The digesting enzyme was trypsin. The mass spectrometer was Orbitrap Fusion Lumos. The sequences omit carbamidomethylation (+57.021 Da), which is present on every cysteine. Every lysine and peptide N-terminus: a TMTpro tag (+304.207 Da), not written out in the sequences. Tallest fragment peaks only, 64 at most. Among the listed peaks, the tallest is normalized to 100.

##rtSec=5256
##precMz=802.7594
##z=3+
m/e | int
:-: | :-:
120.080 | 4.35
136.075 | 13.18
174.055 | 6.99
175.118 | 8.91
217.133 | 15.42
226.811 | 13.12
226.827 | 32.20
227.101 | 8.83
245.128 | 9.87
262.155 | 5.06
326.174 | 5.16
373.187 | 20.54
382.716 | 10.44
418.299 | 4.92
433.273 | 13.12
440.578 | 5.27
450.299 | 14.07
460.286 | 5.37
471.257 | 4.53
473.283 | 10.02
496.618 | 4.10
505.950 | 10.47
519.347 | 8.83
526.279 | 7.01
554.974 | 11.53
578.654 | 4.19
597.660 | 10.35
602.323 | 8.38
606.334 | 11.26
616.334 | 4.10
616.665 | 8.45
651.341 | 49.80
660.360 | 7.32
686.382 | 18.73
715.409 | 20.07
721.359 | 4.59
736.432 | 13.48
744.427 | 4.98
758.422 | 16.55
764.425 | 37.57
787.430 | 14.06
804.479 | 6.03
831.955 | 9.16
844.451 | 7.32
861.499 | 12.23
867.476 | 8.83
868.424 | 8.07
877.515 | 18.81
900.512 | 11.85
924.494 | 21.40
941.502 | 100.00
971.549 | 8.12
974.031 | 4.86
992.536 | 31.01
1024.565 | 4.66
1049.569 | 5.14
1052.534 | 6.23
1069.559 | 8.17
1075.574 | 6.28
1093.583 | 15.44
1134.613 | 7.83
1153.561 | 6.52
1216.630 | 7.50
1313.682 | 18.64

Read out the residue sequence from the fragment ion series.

The 3+ precursor at m/z 802.7594 corresponds to a neutral mass of 2405.256 Da.

y series, C-terminal residue first, counted from water plus a proton (19.018):
y1 175.118: +156.100 = R
y ion 473.283: +298.165 = residues left unassigned
y ion 602.323: +129.040 = E
y ion 715.409: +113.086 = L/I
y ion 844.451: +129.042 = E
y ion 941.502: +97.051 = P
y ion 1069.559: +128.057 = Q
y ion 1216.630: +147.071 = F
y ion 1313.682: +97.052 = P
Gap from the last y ion to MH+: 1092.58 = residues left unassigned

b series, N-terminal end first, starting from the mass of a proton (1.007):
b1 433.273: +432.266 = Q with the terminal +304.21
b ion 651.341: +218.068 = possibly A + M(+15.99), or M + S (order not shown)
b ion 764.425: +113.084 = L/I
b ion 877.515: +113.090 = L/I
b ion 992.536: +115.021 = D
b ion 1093.583: +101.047 = T

Partial sequence: Q[218.068 Da]LLDTPFQPELE[298.165 Da]R. L stands for leucine or isoleucine, which have the same mass.

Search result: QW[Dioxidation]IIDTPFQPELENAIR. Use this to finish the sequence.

218.068 = W[Dioxidation] (calculated 218.069)
298.165 = NAI (calculated 298.164)
Its calculated mass is 2405.255 Da, and the precursor gives 2405.256.

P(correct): 0.90
Peak annotations: 120.080 imm. F; 175.118 y1+; 217.133 int. PF-CO; 227.101 int. PE; 245.128 int. PF; 373.187 int. PFQ; 433.273 b1+; 471.257 y8++; 473.283 y4+; 526.279 y9-H2O++; 602.323 y5+; 651.341 b2+; 715.409 y6+; 736.432 a3+; 764.425 b3+; 844.451 y7+; 877.515 b4+; 941.502 y8+; 992.536 b5+; 1052.534 y9-NH3+; 1069.559 y9+; 1075.574 b6-H2O+; 1093.583 b6+; 1216.630 y10+; 1313.682 y11+